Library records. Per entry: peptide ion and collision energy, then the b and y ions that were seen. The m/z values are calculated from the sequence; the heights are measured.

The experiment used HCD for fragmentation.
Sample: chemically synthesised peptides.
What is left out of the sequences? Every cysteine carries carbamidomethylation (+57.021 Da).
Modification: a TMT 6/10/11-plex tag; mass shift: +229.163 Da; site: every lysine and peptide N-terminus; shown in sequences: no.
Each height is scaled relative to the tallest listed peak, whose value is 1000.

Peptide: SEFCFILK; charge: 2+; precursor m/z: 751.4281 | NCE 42
317.202 <410>[b1] 376.276 <1000>[y1] 446.245 <760>[b2] 489.360 <680>[y2] 593.313 <400>[b3] 602.444 <240>[y3] 749.512 <160>[y4] 753.344 <820>[b4] 900.412 <610>[b5] 909.543 <120>[y5]
1013.496 <280>[b6] 1056.611 <60>[y6] 1126.580 <80>[b7] 1185.654 <30>[y7]

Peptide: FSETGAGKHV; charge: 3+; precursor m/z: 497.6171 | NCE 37
255.145 <400>[y2] 335.216 <100>[y4^2+] 370.734 <40>[y5^2+] 377.239 <160>[b1] 399.245 <60>[y6^2+] 449.769 <90>[y7^2+] 464.271 <180>[b2] 557.806 <60>[y9^2+] 593.313 <380>[b3] 612.403 <50>[y3]
618.853 <1000>[b8^2+] 669.424 <180>[y4] 694.361 <110>[b4] 740.462 <40>[y5] 751.382 <350>[b5] 797.483 <90>[y6] 822.419 <60>[b6] 879.441 <70>[b7] 898.531 <50>[y7]

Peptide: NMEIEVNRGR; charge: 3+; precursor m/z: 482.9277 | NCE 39
175.119 <270>[y1] 194.624 <50>[y3^2+] 232.140 <220>[y2] 251.646 <70>[y4^2+] 301.180 <880>[y5^2+] 344.213 <520>[b1] 365.701 <90>[y6^2+] 388.242 <30>[y3] 422.243 <650>[y7^2+] 475.254 <630>[b2]
486.765 <70>[y8^2+] 502.284 <70>[y4] 552.285 <170>[y9^2+] 601.353 <60>[y5] 604.296 <1000>[b3] 608.321 <50>[b8^2+] 636.832 <130>[b9^2+] 717.380 <230>[b4] 730.395 <50>[y6] 843.480 <30>[y7]
846.423 <190>[b5] 945.491 <10>[b6] 972.522 <10>[y8]

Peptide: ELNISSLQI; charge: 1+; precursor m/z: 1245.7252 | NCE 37
260.160 <20>[y2] 359.213 <560>[b1] 472.297 <390>[b2] 586.340 <1000>[b3] 699.424 <290>[b4] 786.456 <260>[b5] 873.488 <190>[b6] 986.572 <70>[b7] 1114.631 <40>[b8]

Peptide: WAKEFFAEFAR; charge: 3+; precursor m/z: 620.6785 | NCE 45
175.119 <1000>[y1] 246.156 <110>[y2] 393.224 <410>[y3] 416.250 <300>[b1] 422.776 <80>[b3^2+] 487.287 <610>[b2] 522.267 <60>[y4] 560.831 <510>[b5^2+] 593.304 <140>[y5] 634.366 <600>[b6^2+]
669.884 <300>[b7^2+] 722.893 <80>[y10^2+] 734.405 <210>[b8^2+] 740.373 <150>[y6] 887.441 <240>[y7] 1016.484 <100>[y8]

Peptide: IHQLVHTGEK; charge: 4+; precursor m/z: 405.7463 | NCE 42
240.660 <170>[b2^2+] 304.690 <880>[b3^2+] 343.254 <1000>[b1] 361.232 <150>[b4^2+] 376.276 <970>[y1] 400.727 <50>[y5^2+] 480.313 <620>[b2] 505.318 <250>[y2] 562.340 <510>[y3] 608.372 <280>[b3]
663.387 <250>[y4] 721.456 <130>[b4] 820.524 <50>[b5]

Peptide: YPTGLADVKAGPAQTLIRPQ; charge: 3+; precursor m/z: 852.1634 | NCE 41
147.076 <90>[y1] 244.129 <400>[y2] 393.234 <1000>[b1] 400.230 <100>[y3] 490.286 <40>[b2] 513.314 <80>[y4] 576.330 <20>[y11^2+] 591.334 <80>[b3] 626.398 <80>[y5] 648.355 <180>[b4]
702.419 <220>[b9^2+] 727.446 <90>[y6] 737.937 <90>[b10^2+] 754.959 <80>[y12^2+] 761.440 <140>[b5] 766.448 <150>[b11^2+] 804.493 <350>[y13^2+] 832.477 <50>[b6] 850.493 <80>[b13^2+] 855.505 <50>[y7]
862.007 <40>[y14^2+] 897.525 <70>[y15^2+] 914.522 <70>[b14^2+] 926.542 <40>[y8] 947.504 <330>[b7] 965.046 <50>[b15^2+] 982.578 <70>[y17^2+] 1023.595 <210>[y9] 1033.102 <40>[y18^2+] 1046.572 <60>[b8]
1078.130 <30>[b17^2+] 1080.616 <390>[y10] 1081.628 <300>[y19^2+] 1151.653 <330>[y11] 1508.911 <70>[y12] 1607.979 <30>[y13]

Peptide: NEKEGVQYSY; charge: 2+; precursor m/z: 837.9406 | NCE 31
182.081 <20>[y1] 269.113 <50>[y2] 344.213 <40>[b1] 432.177 <10>[y3] 473.256 <50>[b2] 508.792 <100>[b5^2+] 558.327 <250>[b6^2+] 560.235 <20>[y4] 622.356 <1000>[b7^2+] 703.888 <500>[b8^2+]
747.404 <370>[b9^2+] 830.514 <30>[b3] 959.556 <60>[b4] 1016.578 <60>[b5] 1115.646 <90>[b6] 1202.625 <50>[y8] 1243.705 <80>[b7] 1331.668 <30>[y9] 1406.768 <10>[b8]

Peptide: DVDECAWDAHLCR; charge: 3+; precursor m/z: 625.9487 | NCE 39
175.119 <280>[y1] 293.150 <280>[y4^2+] 328.668 <110>[y5^2+] 335.150 <260>[y2] 345.197 <230>[b1] 386.182 <60>[y6^2+] 444.266 <300>[b2] 448.234 <450>[y3] 479.222 <40>[y7^2+] 514.740 <10>[y8^2+]
559.292 <1000>[b3] 585.293 <320>[y4] 656.330 <640>[y5] 688.335 <590>[b4] 771.357 <460>[y6] 848.366 <360>[b5] 919.403 <240>[b6] 957.436 <180>[y7] 1028.473 <70>[y8] 1220.509 <50>[b8]
1291.546 <20>[b9]

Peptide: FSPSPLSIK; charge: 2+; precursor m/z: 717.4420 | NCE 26
376.276 <490>[y1] 377.239 <620>[b1] 464.271 <990>[b2] 489.360 <70>[y2] 529.326 <70>[y8^2+] 576.392 <180>[y3] 648.355 <270>[b4] 786.529 <250>[y5] 858.492 <180>[b6] 945.524 <170>[b7]
970.613 <1000>[y7] 1057.646 <690>[y8] 1058.608 <430>[b8]

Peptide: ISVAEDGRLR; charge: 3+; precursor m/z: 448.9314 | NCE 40
175.119 <320>[y1] 222.656 <20>[y3^2+] 251.166 <1000>[y4^2+] 288.203 <190>[y2] 308.680 <120>[y5^2+] 343.254 <230>[b1] 373.201 <10>[y6^2+] 408.720 <40>[y7^2+] 430.286 <520>[b2] 458.254 <30>[y8^2+]
501.770 <110>[y9^2+] 529.355 <260>[b3] 600.392 <130>[b4] 616.353 <20>[y5] 729.434 <40>[b5] 745.395 <10>[y6] 816.432 <30>[y7] 844.461 <80>[b6] 901.483 <10>[b7] 1002.533 <20>[y9]

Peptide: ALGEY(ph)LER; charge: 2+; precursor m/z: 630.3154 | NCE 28
175.119 <1000>[y1] 301.207 <490>[b1] 304.162 <140>[y2] 414.291 <590>[b2] 600.355 <320>[b4] 660.275 <240>[y4] 843.385 <340>[b5] 846.339 <410>[y6] 956.469 <280>[b6] 959.423 <320>[y7]
1085.512 <710>[b7]

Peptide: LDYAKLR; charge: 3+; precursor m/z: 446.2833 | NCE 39
175.119 <1000>[y1] 288.203 <80>[y2] 323.234 <30>[y3^2+] 343.254 <180>[b1] 358.753 <60>[y4^2+] 458.281 <870>[b2] 497.798 <130>[y6^2+] 525.323 <600>[b5^2+] 581.865 <170>[b6^2+] 621.345 <150>[b3]
692.382 <50>[b4] 879.561 <10>[y5] 994.588 <30>[y6]

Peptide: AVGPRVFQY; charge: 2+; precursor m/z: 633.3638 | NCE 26
301.207 <330>[b1] 310.140 <160>[y2] 355.729 <190>[b5^2+] 400.276 <370>[b2] 457.297 <180>[b3] 542.827 <1000>[b8^2+] 710.451 <100>[b5] 866.452 <530>[y7] 956.588 <140>[b7] 965.520 <650>[y8]